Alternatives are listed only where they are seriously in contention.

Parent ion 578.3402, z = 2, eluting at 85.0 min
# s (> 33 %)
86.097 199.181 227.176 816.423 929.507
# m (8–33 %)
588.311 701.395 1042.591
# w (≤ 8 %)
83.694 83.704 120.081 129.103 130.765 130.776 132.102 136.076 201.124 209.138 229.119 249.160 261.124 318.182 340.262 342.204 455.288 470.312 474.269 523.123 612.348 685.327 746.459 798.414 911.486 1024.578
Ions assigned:
m/z 132.102: y1 +L
m/z 474.269: y4 +RGE
m/z 588.311: y5 +N
m/z 701.395: y6 +L
m/z 816.423: y7 +D
m/z 929.507: y8 +I
m/z 1042.591: y9 +L
m/z 227.176: b2 +IL
m/z 340.262: b3 +I
m/z 455.288: b4 +D
m/z 1024.578: b9
m/z 798.414: y7-H2O
m/z 199.181: a2
m/z 201.124: int ID-CO
m/z 229.119: int ID
m/z 342.204: int LID
m/z 86.097: imm L/I
Top candidate: ILIDLNRGEL (prob. 0.99)
Calculated mass: 1154.6659 Da
Precursor error: -0.1 ppm
Explained intensity: 92%
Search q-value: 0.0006
Protein match: Serine/threonine-protein kinase pim-1 (PIM1, P11309)
Protein positions: 173-182
Precursor neutral mass: 1154.666 Da

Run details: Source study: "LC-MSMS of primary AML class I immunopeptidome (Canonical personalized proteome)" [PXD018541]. Taxonomy: Homo sapiens. The sample: material: leukemic blasts; clinical group: acute myeloid leukemia; extract: MHC class I peptides. The analysis was done without digesting the sample with a protease. Instrument used: Q Exactive HF.